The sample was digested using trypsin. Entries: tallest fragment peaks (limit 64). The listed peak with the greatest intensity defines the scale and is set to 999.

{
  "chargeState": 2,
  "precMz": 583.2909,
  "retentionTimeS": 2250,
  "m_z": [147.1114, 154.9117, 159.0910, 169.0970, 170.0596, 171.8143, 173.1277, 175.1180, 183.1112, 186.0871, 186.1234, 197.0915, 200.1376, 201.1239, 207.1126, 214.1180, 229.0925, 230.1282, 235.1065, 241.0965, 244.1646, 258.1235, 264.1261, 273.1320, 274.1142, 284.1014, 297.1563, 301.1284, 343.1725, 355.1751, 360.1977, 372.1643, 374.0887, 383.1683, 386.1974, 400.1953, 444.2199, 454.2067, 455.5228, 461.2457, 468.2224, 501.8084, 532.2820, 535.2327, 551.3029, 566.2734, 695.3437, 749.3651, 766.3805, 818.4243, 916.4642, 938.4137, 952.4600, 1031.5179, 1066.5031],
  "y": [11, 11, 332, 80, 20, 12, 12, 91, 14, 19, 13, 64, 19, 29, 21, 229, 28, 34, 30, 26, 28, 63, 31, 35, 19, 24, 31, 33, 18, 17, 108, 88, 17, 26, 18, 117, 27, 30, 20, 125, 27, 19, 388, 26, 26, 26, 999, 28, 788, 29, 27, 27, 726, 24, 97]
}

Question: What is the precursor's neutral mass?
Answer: 1164.567 Da, the result of (m/z minus 1.00728) times 2.

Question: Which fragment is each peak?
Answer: y1 +R at 175.1180; y3 +GQ at 360.1977; y4 +T at 461.2457; y5 +A at 532.2820; y6 +Y at 695.3437; y7 +A at 766.3805; y8 +W at 952.4600; y9 +N at 1066.5031; b2 +VN at 214.1180; b3 +W at 400.1953; y3-NH3 at 343.1725; y4-NH3 at 444.2199; y8-NH3(2+) at 468.2224; b2-NH3 at 197.0915; b3-NH3 at 383.1683; b4-NH3 at 454.2067; a2 at 186.1234; int(GQ) at 186.0871; int(AY-CO) at 207.1126; int(WA-CO) at 230.1282; int(AY) at 235.1065; int(WA) at 258.1235; int(NW-CO) at 273.1320; int(NW) at 301.1284; int(NWA) at 372.1643; imm. W at 159.0910

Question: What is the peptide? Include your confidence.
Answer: VNWAYATGQR, probability 99%

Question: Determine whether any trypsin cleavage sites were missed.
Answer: No, none.

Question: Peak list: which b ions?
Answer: b2 and b3.